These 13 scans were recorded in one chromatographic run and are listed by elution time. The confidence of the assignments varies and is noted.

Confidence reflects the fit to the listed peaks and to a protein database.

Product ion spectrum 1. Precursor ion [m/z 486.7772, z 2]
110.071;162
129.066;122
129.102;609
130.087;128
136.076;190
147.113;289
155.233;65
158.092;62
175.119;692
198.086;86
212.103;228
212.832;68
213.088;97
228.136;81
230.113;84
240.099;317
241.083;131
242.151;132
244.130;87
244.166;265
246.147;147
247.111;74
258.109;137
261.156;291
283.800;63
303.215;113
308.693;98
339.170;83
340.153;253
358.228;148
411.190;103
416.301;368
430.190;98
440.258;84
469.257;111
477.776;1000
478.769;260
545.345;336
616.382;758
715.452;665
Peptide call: QEVAELKR [0.99]
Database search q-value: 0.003
Taxon: Homo sapiens
Neutral mass: 971.540 Da
Fragment ions: 477.776 (precursor-18^2+) | 616.382 (y5) | 175.119 (y1) | 715.452 (y6) | 416.301 (y3) | 545.345 (y4) | 240.099 (b2-18) | 340.153 (b3-17) | 358.228 (y6^2+) | 258.109 (b2) | 241.083 (b2-17) | 303.215 (y2) | 411.190 (b4-17) | 308.693 (y5^2+) | 230.113 (a2) | 339.170 (b3-18) | 158.092 (y1-17)

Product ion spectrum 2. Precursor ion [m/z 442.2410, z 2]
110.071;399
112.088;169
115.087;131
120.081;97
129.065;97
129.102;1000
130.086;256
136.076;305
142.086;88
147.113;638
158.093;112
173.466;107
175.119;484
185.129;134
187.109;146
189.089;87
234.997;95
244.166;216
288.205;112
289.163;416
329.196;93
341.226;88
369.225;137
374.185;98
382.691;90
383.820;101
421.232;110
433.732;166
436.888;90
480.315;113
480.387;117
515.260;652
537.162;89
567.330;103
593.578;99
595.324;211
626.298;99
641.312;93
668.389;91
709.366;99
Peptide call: (fo)-AIRPENR [0.60] / something else [0.40]
Neutral mass: 882.467 Da
Fragment ions: 515.260 (y4) | 175.119 (y1) | 289.163 (y2) | 595.324 (b5) | 112.088 (immonium R-17) | 433.732 (precursor-17^2+) | 369.225 (b3) | 185.129 (a2) | 158.093 (y1-17) | 567.330 (a5) | 709.366 (b6) | 341.226 (a3)

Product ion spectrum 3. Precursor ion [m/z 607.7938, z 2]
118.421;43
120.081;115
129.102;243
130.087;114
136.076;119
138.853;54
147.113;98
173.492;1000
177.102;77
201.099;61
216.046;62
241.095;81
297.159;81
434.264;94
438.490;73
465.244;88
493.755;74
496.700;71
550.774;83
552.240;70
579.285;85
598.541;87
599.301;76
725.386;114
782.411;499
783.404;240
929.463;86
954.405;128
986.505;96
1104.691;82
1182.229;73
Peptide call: GGGGGFGYQK(cm)TK [0.75] / something else [0.25]
Neutral mass: 1213.573 Da
Fragment ions: 782.411 (y6) | 129.102 (y1-18) | 136.076 (immonium Y) | 120.081 (immonium F) | 130.087 (y1-17) | 725.386 (y5) | 147.113 (y1) | 986.505 (y8) | 434.264 (y3) | 465.244 (y7^2+) | 929.463 (y7) | 579.285 (y11^2+) | 550.774 (y10^2+) | 493.755 (y8^2+)

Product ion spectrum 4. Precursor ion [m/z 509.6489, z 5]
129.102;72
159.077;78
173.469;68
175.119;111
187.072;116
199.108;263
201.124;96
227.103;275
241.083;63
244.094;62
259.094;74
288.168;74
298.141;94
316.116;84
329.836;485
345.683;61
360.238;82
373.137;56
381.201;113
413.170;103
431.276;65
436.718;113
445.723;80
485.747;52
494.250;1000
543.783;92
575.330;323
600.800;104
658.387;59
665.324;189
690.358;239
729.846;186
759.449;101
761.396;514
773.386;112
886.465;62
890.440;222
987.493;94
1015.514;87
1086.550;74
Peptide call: AASAAAASAAAASAASGSPGPGEGSAGGEKR picked at isotope +1 [0.55] / something else [0.45]
Neutral mass: 2543.208 Da (M+1 peak)
Fragment ions: 761.396 (y8) | 890.440 (y9) | 381.201 (y8^2+) | 436.718 (y9-18^2+) | 175.119 (y1) | 445.723 (y9^2+)

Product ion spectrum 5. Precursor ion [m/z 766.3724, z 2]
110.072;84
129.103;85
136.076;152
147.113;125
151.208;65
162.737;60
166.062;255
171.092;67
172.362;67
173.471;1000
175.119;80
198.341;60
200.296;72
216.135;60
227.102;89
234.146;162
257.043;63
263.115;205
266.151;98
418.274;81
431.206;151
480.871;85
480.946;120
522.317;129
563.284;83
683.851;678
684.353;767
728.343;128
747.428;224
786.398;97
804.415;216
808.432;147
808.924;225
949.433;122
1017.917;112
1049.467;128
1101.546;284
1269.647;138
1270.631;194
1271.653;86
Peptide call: (fo)-HPPAPAEPSSDLASK [0.85] / something else [0.15]
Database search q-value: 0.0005
Taxon: Homo sapiens
Neutral mass: 1530.730 Da
Fragment ions: 684.353 (y14^2+ isotope) | 683.851 (y14^2+) | 1101.546 (y11) | 166.062 (b1) | 804.415 (y8) | 263.115 (b2) | 234.146 (y2) | 431.206 (b4) | 1269.647 (y13) | 728.343 (b7) | 147.113 (y1) | 266.151 (int PPA) | 786.398 (y8-18) | 129.103 (y1-18) | 110.072 (immonium H) | 563.284 (int PPAPAE) | 418.274 (y4) | 216.135 (y2-18)

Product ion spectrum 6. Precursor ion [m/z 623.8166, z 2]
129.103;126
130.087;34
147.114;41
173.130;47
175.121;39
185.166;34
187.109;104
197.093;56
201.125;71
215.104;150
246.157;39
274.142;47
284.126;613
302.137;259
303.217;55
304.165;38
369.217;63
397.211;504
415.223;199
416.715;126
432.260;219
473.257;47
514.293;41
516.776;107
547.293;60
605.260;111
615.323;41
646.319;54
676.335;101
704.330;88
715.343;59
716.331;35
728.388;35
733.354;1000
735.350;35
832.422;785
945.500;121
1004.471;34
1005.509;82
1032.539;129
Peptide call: (fo)-SVSLVGEDERK [0.85] / something else [0.15]
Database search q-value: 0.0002
Taxon: Homo sapiens
Neutral mass: 1245.619 Da
Fragment ions: 733.354 (y6) | 832.422 (y7) | 284.126 (b3-18) | 397.211 (b4-18) | 302.137 (b3) | 432.260 (y3) | 415.223 (b4) | 215.104 (b2) | 1032.539 (y9) | 129.103 (y1-18) | 416.715 (y7^2+) | 945.500 (y8) | 516.776 (y9^2+) | 187.109 (a2) | 676.335 (y5) | 201.125 (int SL) | 547.293 (y4) | 715.343 (y6-18) | 197.093 (b2-18) | 303.217 (y2) | 274.142 (a3) | 173.130 (int SL-28) | 473.257 (y8^2+) | 514.293 (b5) | 147.114 (y1) | 716.331 (y6-17) | 130.087 (y1-17)

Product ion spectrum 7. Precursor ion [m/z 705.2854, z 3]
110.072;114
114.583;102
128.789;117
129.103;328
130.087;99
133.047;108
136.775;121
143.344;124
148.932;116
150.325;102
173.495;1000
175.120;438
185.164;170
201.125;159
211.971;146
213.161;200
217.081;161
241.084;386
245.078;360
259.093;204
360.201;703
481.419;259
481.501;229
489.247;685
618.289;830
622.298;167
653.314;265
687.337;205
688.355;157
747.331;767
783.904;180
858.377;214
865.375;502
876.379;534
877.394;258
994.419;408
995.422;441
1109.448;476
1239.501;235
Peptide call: (fo)-DLIHDQDEDEEEEEGQR [0.45] / something else [0.55]
Neutral mass: 2112.834 Da
Fragment ions: 618.289 (y5) | 747.331 (y6) | 360.201 (y3) | 489.247 (y4) | 876.379 (y7) | 865.375 (b7) | 1109.448 (b9) | 995.422 (b8 isotope) | 175.120 (y1) | 994.419 (b8) | 241.084 (int EE-18) | 245.078 (int DE) | 858.377 (y7-18) | 259.093 (int EE) | 622.298 (b5) | 110.072 (immonium H)

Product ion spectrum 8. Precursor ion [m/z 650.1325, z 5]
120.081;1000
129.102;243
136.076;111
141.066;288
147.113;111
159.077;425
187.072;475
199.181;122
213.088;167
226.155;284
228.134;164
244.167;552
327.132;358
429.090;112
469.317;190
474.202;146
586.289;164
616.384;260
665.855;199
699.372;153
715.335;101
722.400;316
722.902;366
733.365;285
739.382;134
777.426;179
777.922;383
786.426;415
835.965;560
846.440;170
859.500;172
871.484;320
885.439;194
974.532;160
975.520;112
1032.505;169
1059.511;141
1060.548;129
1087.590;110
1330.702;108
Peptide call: GELN(deam)GKEGVFPDNFAVQINELDKDFPKPK [0.95]
Taxon: Homo sapiens
Neutral mass: 3245.626 Da
Fragment ions: 120.081 (immonium F) | 835.965 (y14^2+) | 244.167 (y2) | 187.072 (b2) | 159.077 (a2) | 786.426 (y13^2+) | 777.922 (y13-17^2+) | 722.902 (y12^2+ isotope) | 327.132 (int PDN) | 871.484 (y15^2+) | 722.400 (y12^2+) | 226.155 (y2-18) | 616.384 (y5) | 129.102 (y1-18) | 665.855 (y11^2+) | 885.439 (b9) | 469.317 (y4) | 777.426 (y13-18^2+) | 859.500 (y7) | 1032.505 (b10) | 213.088 (int PD) | 228.134 (int VQ) | 974.532 (y8) | 474.202 (int FPDN) | 147.113 (y1) | 1330.702 (y11)

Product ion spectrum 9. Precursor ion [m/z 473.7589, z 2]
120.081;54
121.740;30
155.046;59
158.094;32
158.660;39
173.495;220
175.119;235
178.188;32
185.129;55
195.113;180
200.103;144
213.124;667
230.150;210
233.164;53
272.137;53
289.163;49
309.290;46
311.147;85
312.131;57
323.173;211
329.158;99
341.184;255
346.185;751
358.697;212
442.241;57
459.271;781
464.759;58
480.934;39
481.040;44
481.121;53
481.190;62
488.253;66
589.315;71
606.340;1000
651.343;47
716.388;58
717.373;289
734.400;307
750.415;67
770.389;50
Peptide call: (fo)-LAQFIGNR [0.90]
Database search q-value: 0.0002
Taxon: Homo sapiens
Neutral mass: 945.503 Da
Fragment ions: 606.340 (y5) | 459.271 (y4) | 346.185 (y3) | 213.124 (b2) | 734.400 (y6) | 717.373 (y6-17) | 341.184 (b3) | 175.119 (y1) | 323.173 (b3-18) | 195.113 (b2-18) | 200.103 (int AQ) | 329.158 (y3-17) | 589.315 (y5-17) | 488.253 (b4) | 464.759 (precursor-18^2+) | 442.241 (y4-17) | 185.129 (a2) | 120.081 (immonium F) | 272.137 (y2-17) | 289.163 (y2) | 158.094 (y1-17)

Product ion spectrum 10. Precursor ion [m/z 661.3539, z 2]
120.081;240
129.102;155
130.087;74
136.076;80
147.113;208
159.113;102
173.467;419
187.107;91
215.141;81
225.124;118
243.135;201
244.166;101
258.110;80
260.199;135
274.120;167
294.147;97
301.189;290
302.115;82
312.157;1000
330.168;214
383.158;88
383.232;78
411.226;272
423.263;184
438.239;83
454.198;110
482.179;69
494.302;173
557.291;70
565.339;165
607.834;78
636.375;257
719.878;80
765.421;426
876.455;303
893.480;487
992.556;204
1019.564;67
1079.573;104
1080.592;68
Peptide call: (fo)-TLSVQEAAAYLK [0.90]
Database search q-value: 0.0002
Taxon: Homo sapiens
Neutral mass: 1320.693 Da
Fragment ions: 312.157 (b3-18) | 893.480 (y8) | 765.421 (y7) | 876.455 (y8-17) | 411.226 (b4-18) | 636.375 (y6) | 330.168 (b3) | 147.113 (y1) | 992.556 (y9) | 243.135 (b2) | 423.263 (y3) | 494.302 (y4) | 565.339 (y5) | 129.102 (y1-18) | 260.199 (y2) | 225.124 (b2-18) | 1079.573 (y10) | 159.113 (int SV-28) | 187.107 (int SV) | 438.239 (y8-18^2+) | 215.141 (a2) | 258.110 (int QE) | 136.076 (immonium Y) | 130.087 (y1-17) | 557.291 (b5)

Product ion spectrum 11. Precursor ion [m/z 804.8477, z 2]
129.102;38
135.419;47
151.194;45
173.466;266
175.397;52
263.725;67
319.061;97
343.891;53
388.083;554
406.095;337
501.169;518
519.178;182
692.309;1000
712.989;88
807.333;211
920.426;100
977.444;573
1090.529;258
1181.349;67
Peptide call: (fo)-C(cm)ESLLGLDPATC(cm)SR [0.90]
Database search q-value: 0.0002
Taxon: Homo sapiens
Neutral mass: 1607.681 Da
Fragment ions: 692.309 (y6) | 977.444 (y9) | 388.083 (b3-18) | 501.169 (b4-18) | 406.095 (b3) | 1090.529 (y10) | 807.333 (y7) | 519.178 (b4) | 920.426 (y8) | 319.061 (b2)

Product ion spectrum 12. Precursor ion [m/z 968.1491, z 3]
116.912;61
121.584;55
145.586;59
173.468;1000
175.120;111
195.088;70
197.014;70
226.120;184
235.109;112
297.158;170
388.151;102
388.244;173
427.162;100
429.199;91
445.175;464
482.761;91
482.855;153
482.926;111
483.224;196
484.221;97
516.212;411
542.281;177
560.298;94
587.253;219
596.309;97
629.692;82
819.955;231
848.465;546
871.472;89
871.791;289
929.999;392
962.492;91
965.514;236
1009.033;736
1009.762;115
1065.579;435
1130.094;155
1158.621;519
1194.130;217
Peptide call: (fo)-DFPGAAGEISAYGPGLVSIAVVQDGDGRR [0.90]
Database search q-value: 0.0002
Taxon: Homo sapiens
Neutral mass: 2901.425 Da
Fragment ions: 1009.033 (y20^2+) | 848.465 (y17^2+) | 1158.621 (y23^2+) | 445.175 (b4) | 1065.579 (y21^2+) | 516.212 (b5) | 929.999 (y18^2+) | 965.514 (y19^2+) | 819.955 (y16^2+) | 587.253 (b6) | 1194.130 (y24^2+) | 483.224 (int PGAAGE) | 226.120 (int PGA) | 542.281 (y5-18) | 388.244 (y3) | 297.158 (int PGAA) | 1130.094 (y22^2+) | 235.109 (int AY) | 175.120 (y1) | 388.151 (b3) | 427.162 (b4-18) | 560.298 (y5) | 962.492 (precursor-17^3+)

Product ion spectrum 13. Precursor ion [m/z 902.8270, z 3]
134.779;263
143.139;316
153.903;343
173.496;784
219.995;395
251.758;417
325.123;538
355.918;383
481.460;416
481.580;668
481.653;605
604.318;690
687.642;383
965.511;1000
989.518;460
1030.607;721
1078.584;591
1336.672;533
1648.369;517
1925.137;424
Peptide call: no confident match
Neutral mass: 2705.459 Da

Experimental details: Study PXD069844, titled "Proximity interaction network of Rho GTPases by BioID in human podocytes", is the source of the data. The sample was prepared from Homo sapiens. Doxycycline-induced BirA-Rho GTPase, 50 uM biotin 16 h, RIPA lysis, streptavidin pulldown, gel stacking band, trypsin digestion, nanoLC 3 h gradient, Orbitrap Fusion HCD, Mascot search. Sample conditions: material: immortalized podocytes, streptavidin pulldown; treatment: BioID bait Cdc42; genotype: wild type. enzyme=trypsin. The experiment used Orbitrap Fusion as its mass spectrometer.